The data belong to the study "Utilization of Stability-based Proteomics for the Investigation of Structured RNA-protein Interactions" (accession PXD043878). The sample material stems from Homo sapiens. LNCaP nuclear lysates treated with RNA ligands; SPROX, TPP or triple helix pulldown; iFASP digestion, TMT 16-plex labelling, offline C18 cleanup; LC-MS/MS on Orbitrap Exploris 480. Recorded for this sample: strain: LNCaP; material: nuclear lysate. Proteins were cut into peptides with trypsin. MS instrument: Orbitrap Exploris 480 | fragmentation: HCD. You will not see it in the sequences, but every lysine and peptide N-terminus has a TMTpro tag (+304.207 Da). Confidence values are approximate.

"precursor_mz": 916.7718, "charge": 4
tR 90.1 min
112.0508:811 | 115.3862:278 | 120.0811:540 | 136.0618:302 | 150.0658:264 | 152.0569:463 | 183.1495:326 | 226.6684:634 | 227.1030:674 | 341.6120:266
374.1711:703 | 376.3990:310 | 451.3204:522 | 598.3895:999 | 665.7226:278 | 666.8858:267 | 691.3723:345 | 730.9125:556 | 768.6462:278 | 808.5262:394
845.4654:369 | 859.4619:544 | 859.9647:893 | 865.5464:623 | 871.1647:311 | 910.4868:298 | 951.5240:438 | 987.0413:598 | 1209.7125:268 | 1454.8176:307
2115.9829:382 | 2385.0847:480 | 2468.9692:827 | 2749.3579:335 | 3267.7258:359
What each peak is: 451.32 [y1 +K]; 598.39 [y2 +F]; 808.53 [y4 +PL]; 865.55 [y5 +G]; 666.89 [b9^2+]; 730.91 [b10^2+ +Q]; 859.46 [b12^2+ +EQ]; 951.52 [b14^2+ +LA]; 987.04 [b15^2+ +A]; 374.17 [int. PEF]; 120.08 [F immonium]; 859.96 [b12^2+ iso1]
Interpretation: LAPSRQDIFQEQLAAIPEFLNIGPLFK, very likely
PTMs: only the fixed ones
Formula: C159[13C]14H273N37[15N]4O45
Theoretical neutral mass: 3663.0685 Da
Share of listed intensity explained: 44%
Order not fixed by the main ion series: L1-F9, E11-Q12, L13-A14, I16-I22, P24-L25